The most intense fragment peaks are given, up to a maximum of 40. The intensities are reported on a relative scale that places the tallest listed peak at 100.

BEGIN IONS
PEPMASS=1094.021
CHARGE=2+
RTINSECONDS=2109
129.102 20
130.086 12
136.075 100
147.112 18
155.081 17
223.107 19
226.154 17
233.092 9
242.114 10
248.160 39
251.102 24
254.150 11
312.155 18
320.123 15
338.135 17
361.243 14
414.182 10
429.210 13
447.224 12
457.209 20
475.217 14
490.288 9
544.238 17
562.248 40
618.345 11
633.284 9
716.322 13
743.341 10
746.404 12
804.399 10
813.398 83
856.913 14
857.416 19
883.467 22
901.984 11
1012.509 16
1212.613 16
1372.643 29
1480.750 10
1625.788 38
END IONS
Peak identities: 129.10: y1-H2O; 130.09: y1-NH3; 136.08: immonium Y; 147.11: y1; 155.08: internal PG; 223.11: internal SY-CO; 233.09: internal SY-H2O; 242.11: internal SPG; 248.16: y2; 251.10: internal SY; 254.15: internal PGV; 312.16: b3; 320.12: internal SYS-H2O; 338.14: internal SYS; 361.24: y3; 414.18: internal PGVC[Carbamidomethyl]; 447.22: a4; 457.21: b4-H2O; 475.22: b4; 490.29: y4; 544.24: b5-H2O; 562.25: b5; 618.35: y5; 716.32: b7; 746.40: y6; 804.40: y14-H2O(2+); 813.40: y14(2+); 856.91: y15(2+); 857.42: y15(2+)+i; 883.47: y7; 1012.51: y8; 1212.61: y10; 1372.64: y11; 1625.79: y14
Best hit: [Gln->pyro-Glu]-QISYSPGVC[Carbamidomethyl]SIEHQQEITK
How sure: 99%
Runners-up: -
Mods: cyclisation to pyroglutamate on the N-terminus and carbamidomethylation on C9 | Formula: C94H147N25O33S | Share of listed intensity explained: 91% | Protein: Serine/threonine-protein kinase MRCK alpha (CDC42BPA, Q5VT25) | Position in protein: 670-688 | Species: Homo sapiens | Neutral mass: 2186.027 Da | Order taken from the database: Q1-S3, P6-G7, S10-I11

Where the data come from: The biological material was derived from Homo sapiens. Sample conditions: run type: fraction series; strain: HCCLM3; material: cells; health: hepatocellular carcinoma; method: Q Exactive, data-dependent LC-MS/MS. Fragmentation: HCD.